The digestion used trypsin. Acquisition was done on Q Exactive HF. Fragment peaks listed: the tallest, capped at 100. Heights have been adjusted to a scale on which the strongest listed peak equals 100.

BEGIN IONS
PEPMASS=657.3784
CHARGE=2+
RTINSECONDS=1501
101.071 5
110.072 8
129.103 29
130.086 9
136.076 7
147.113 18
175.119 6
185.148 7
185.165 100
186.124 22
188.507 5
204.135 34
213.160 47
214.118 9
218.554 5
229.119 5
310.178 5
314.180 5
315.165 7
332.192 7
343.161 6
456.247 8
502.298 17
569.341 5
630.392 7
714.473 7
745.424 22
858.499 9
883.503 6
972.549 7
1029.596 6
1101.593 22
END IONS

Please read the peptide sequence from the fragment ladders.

A neutral mass of 1312.742 Da follows from the precursor at m/z 657.3784 with charge 2+.

y ladder as read from the C-terminus, with water plus a proton (19.018) as the base:
y1 147.113: +128.095 = K
y2 204.135: +57.022 = G
y3 332.192: +128.057 = Q
y5 502.298: +170.106 = a gap consistent with A + V, or G + L/I
y6 630.392: +128.094 = K
y7 745.424: +115.032 = D
y8 858.499: +113.075 = L/I
y9 972.549: +114.050 = N
y10 1101.593: +129.044 = E
MH+ exceeds the last y ion by 212.16, corresponding to a gap consistent with L/I + V

The b ions, taken from the N-terminus, build up from a proton (1.007):
b2 213.160: +212.153 = a gap consistent with L/I + V
b4 456.247: +243.087 = a gap consistent with D + Q, or E + N, or G + W
b? 883.503: +427.256 = residues left unassigned

Across the two ladders, b 883.503 to the complement of y 502.298: 71.04 = A
Across the two ladders, b 883.503 to the complement of y 332.192: 99.06 = V

Together the steps give <212.153>ENLDKAVQGK, with each open stretch written as its mass. I and L are not distinguished.

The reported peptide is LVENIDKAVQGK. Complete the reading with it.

212.153: LV, 212.152 by calculation
Total: 1312.735 Da calculated, 1312.742 Da from the precursor.

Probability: 0.99
Peak assignments: 101.071 -> imm. Q; 129.103 -> y1-H2O; 130.086 -> y1-NH3; 147.113 -> y1; 185.165 -> a2; 186.124 -> y2-H2O; 204.135 -> y2; 213.160 -> b2; 229.119 -> int. VE; 314.180 -> y3-H2O; 315.165 -> y3-NH3; 332.192 -> y3; 343.161 -> int. VEN; 456.247 -> b4; 502.298 -> y5; 630.392 -> y6; 745.424 -> y7; 858.499 -> y8; 883.503 -> b8; 972.549 -> y9; 1101.593 -> y10